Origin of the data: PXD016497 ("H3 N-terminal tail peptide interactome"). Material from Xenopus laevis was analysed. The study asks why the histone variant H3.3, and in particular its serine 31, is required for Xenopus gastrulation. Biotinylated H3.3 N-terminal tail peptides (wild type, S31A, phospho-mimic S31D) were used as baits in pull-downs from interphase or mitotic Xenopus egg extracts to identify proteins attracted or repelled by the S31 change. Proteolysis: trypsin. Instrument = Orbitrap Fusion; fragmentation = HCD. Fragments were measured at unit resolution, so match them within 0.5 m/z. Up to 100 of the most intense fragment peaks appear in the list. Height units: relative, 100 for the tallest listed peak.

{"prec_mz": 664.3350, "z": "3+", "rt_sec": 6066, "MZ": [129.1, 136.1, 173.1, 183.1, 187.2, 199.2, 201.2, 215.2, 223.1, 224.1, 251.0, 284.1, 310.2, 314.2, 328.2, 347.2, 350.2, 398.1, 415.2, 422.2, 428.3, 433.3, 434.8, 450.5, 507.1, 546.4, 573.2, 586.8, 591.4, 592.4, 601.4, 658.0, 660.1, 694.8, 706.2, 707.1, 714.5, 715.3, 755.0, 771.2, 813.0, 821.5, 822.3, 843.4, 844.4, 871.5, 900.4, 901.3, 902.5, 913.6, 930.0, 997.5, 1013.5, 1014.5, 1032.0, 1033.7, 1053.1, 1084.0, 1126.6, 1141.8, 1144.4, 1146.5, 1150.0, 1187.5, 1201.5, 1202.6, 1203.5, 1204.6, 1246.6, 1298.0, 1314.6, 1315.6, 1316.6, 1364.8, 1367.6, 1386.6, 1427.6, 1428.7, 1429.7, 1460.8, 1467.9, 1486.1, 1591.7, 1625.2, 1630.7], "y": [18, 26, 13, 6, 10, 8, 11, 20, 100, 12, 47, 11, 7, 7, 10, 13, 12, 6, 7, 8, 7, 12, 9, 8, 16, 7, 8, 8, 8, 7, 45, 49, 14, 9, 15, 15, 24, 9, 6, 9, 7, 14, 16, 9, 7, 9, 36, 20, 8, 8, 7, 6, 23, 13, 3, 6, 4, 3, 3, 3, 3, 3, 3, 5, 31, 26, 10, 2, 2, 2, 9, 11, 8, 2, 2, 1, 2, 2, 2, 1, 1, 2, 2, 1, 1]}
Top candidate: SYVTLLLGMLGHDEDATR
Confidence: firm
Runners-up: nothing close
Mods: none
Elemental formula: C86H139N23O29S
Calculated monoisotopic mass: 1989.9830 Da
Share of listed intensity explained: 58%
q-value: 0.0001
Precursor neutral mass: 1989.983 Da
Interpreted peaks: Y immonium (136.1) | a2 (223.1) | b2 (251.0) | y3 (347.2) | b3 (350.2) | y7^2 (422.2) | y9^2 (507.1) | y5-18 or y10^2 (573.2) | y5 (591.4) | y11^2 (601.4) | y12^2 (658.0) | y6 (706.2) | y13^2 (714.5) | y14^2 (771.2) | y15^2 (821.5) | y7 (843.4) | y8 (900.4) | y8+i (901.3) | y9 (1013.5) | y9+i (1014.5) | y10-18 (1126.6) | y11 (1201.5) | y11+i (1202.6) | y12 (1314.6) | y13 (1427.6)